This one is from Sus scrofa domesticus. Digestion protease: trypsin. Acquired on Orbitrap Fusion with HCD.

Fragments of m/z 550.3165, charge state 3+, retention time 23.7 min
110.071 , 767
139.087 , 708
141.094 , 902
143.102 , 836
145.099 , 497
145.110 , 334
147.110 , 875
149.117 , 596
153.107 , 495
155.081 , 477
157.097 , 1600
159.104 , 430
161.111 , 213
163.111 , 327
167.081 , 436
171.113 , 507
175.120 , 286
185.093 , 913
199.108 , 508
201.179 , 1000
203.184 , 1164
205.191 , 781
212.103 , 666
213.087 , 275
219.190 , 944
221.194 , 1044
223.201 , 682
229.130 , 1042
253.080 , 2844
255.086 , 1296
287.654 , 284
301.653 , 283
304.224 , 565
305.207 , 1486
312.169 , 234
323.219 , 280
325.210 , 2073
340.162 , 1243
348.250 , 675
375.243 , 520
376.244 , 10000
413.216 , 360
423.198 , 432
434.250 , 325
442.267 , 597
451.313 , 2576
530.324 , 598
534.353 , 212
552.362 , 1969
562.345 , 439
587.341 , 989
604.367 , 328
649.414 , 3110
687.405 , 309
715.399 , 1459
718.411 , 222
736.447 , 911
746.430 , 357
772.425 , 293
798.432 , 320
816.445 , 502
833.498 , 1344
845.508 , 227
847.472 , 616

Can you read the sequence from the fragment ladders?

At charge 3+, a precursor m/z of 550.3165 gives a neutral mass of 1647.928 Da.

y fragments, read from the C-terminus, starting with one water and one proton (19.018):
y1 451.313: +432.295 = K(+304.21)
y2 552.362: +101.049 = T
y3 649.414: +97.052 = P
y4 736.447: +87.033 = S
y5 833.498: +97.051 = P
Delta (MH+ - last y): 815.44 = an open gap

b series (read from the N-terminus; start 1.007, a proton):
b1 376.244: +375.237 = A with the terminal +304.21
b3 530.324: +154.080 = a gap consistent with G + P
b4 587.341: +57.017 = G
b5 715.399: +128.058 = Q
b6 816.445: +101.046 = T

The steps fix [iTRAQ8plex]-A(154.080 Da)GQTPSPTK[iTRAQ8plex], where a mass stands for residues that they leave open.

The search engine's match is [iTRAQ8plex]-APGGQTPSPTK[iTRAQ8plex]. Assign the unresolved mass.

154.080: PG, 154.074 by calculation
Total: 1647.941 Da calculated, 1647.928 Da from the precursor.

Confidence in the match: very strong, 99%
Matched peaks: 376.24 = b(1), 649.41 = y(3), 451.31 = y(1), 325.21 = y(3)^2, 552.36 = y(2), 157.10 = int PS-28, 715.40 = b(5), 833.50 = y(5), 340.16 = int PGGQ, 587.34 = b(4), 185.09 = int PS, 736.45 = y(4), 348.25 = a(1), 212.10 = int PGG, 530.32 = b(3), 199.11 = int TP, 171.11 = int TP-28, 816.45 = b(6), 155.08 = int PG, 167.08 = int PS-18, 798.43 = b(6)-18, 687.41 = a(5), 534.35 = y(2)-18